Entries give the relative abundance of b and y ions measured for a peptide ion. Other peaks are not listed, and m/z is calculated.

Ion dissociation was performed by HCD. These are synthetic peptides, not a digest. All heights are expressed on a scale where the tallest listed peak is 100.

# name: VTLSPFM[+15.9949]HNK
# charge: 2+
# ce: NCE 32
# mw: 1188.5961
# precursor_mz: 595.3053
         m/z    intensità assegnazione
--------------------------------------
    147.1128            7           y1
    201.1234           67           b2
    261.1557           11           y2
    314.2074            3           b3
    346.6629            2         y5++
    395.1892           59         y6++
    398.2146           20           y3
    401.2395           10           b4
    438.7053           42         y7++
    465.2311            2         b8++
    495.2473           12         y8++
    545.2501           11           y4
    545.7711           16         y9++
    692.3185           11           y5
    789.3712          100           y6
    792.3961            1           b7
    876.4033           65           y7
    989.4873           35           y8
   1090.5350            9           y9
$$$$

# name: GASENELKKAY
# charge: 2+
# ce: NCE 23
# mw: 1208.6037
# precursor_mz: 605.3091
         m/z    intensità assegnazione
--------------------------------------
    129.0659            7           b2
    182.0812           10           y1
    216.0979            5           b3
    253.1183           20           y2
    345.1405            5           b4
    381.2133           24           y3
    433.2425            5         y7++
    459.1834            2           b5
    479.2536           11         b9++
    497.7638           12         y8++
    509.3082           12           y4
    514.7722          100        b10++
    541.2798           54         y9++
    576.7984            6        y10++
    588.2260            5           b6
    622.3923           12           y5
    701.3101           11           b7
    751.4349            7           y6
    829.4050            9           b8
    865.4778           19           y7
    957.5000           24           b9
    994.5204            3           y8
   1028.5371            4          b10
   1081.5524            7           y9
$$$$

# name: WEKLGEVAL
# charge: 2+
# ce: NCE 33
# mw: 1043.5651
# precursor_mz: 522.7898
         m/z    intensità assegnazione
--------------------------------------
    132.1019          100           y1
    203.1390           82           y2
    302.2074            3           y3
    316.1292           16           b2
    372.1898            6         b6++
    421.7240            7         b7++
    444.2242            6           b3
    457.2425            2         b8++
    557.3082           12           b4
    601.3555            2           y6
    614.3297            5           b5
    729.4505           18           y7
    743.3723           33           b6
    842.4407           22           b7
    858.4931           12           y8
    913.4778           14           b8
$$$$

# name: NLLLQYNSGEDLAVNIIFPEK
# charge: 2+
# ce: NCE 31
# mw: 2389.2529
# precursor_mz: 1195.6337
         m/z    intensità assegnazione
--------------------------------------
    147.1128            6           y1
    228.1343           55           b2
    276.1554            4           y2
    341.2183          100           b3
    373.2082           84           y3
    454.3024           20           b4
    520.2766           59           y4
    572.3422            1        y10++
    582.3610            7           b5
    633.3607           18           y5
    745.4243            8           b6
    746.4447            8           y6
    859.4672            2           b7
    860.4876           22           y7
    946.4993            2           b8
    959.5560           10           y8
   1030.5931           11           y9
   1143.6772            8          y10
   1258.7042            8          y11
   1387.7467            3          y12
   1431.7114            1          b13
   1444.7682           11          y13
   1531.8003           13          y14
   1645.8431           16          y15
   1808.9065           11          y16
   1936.9651            5          y17
$$$$

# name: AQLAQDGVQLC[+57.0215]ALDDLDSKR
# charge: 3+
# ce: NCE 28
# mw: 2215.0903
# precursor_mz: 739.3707
         m/z    intensità assegnazione
--------------------------------------
    175.1190            6           y1
    200.1030          100           b2
    313.1870           42           b3
    367.1956            5         y6++
    384.2242           10           b4
    390.2459            9           y3
    481.2511            2         y8++
    505.2729            5           y4
    512.2827            2           b5
    596.7850            4        y10++
    618.3569            9           y5
    627.3097            2           b6
    653.3270            5        y11++
    717.3563           10        y12++
    733.3839           15           y6
    766.8905            4        y13++
    783.3995            2           b8
    795.4012           28        y14++
    848.4108           14           y7
    852.9147           31        y15++
    911.4581            2           b9
    916.9440           32        y16++
    952.4625           65        y17++
    961.4949           11           y8
   1009.0046           67        y18++
   1032.5320           13           y9
   1192.5626           19          y10
   1305.6467           10          y11
   1433.7053            5          y12
$$$$

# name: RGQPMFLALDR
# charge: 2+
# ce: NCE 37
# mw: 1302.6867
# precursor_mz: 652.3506
         m/z    intensità assegnazione
--------------------------------------
    175.1190          100           y1
    214.1299            8           b2
    285.6445            4         b5++
    290.1459            6           y2
    294.1792            1         y5++
    342.1884           11           b3
    359.1787            5         b6++
    403.2299            3           y3
    415.7207            4         b7++
    439.2412            2           b4
    474.2671            9           y4
    481.7600            1         y8++
    570.2817           13           b5
    587.3511            7           y5
    717.3501           26           b6
    734.4196           10           y6
    830.4341           17           b7
    865.4600            6           y7
    901.4713           27           b8
    962.5128           33           y8
   1014.5554            8           b9
   1090.5714            6           y9
   1129.5823           44          b10
   1147.5929           22          y10
$$$$

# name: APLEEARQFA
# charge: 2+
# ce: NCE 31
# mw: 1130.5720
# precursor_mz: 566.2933
         m/z    intensità assegnazione
--------------------------------------
    169.0972           33           b2
    237.1234            5           y2
    282.1812            7           b3
    411.2238            6           b4
    448.2352            8         b8++
    521.2831            7           y4
    521.7695            6         b9++
    530.7747           54         y9++
    592.3202           31           y5
    721.3628           46           y6
    767.4046            3           b7
    850.4053          100           y7
    895.4632            6           b8
    963.4894           92           y8
   1060.5422            9           y9
$$$$